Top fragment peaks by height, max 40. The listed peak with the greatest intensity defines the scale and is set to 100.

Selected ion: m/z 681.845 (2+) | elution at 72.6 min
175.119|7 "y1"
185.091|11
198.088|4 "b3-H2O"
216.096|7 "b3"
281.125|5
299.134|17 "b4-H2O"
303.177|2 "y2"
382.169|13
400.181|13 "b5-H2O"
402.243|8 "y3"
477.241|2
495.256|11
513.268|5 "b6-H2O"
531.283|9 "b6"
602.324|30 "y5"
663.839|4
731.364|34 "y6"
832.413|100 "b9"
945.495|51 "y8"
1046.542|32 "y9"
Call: GGTTTLTEAEVQR (secure)
Elemental formula: C55H95N17O23; Explained intensity: 87%; Source protein: Sulphite reductase hemoprotein, beta subunit (cysI, Q88KB9); Neutral mass: 1361.675 Da

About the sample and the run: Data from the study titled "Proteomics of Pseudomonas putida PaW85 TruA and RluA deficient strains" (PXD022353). Source species: Pseudomonas putida KT2440. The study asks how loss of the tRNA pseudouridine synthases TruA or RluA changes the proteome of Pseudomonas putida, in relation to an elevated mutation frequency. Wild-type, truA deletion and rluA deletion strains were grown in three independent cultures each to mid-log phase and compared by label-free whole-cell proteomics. Conditions of this sample: strain: PaW85 (KT2440 isogenic); material: whole cells; genotype: rluA deletion; medium: M9 glucose + casamino acids; time: mid-log phase. Cleavage enzyme: trypsin. Instrument for these spectra: LTQ Orbitrap XL.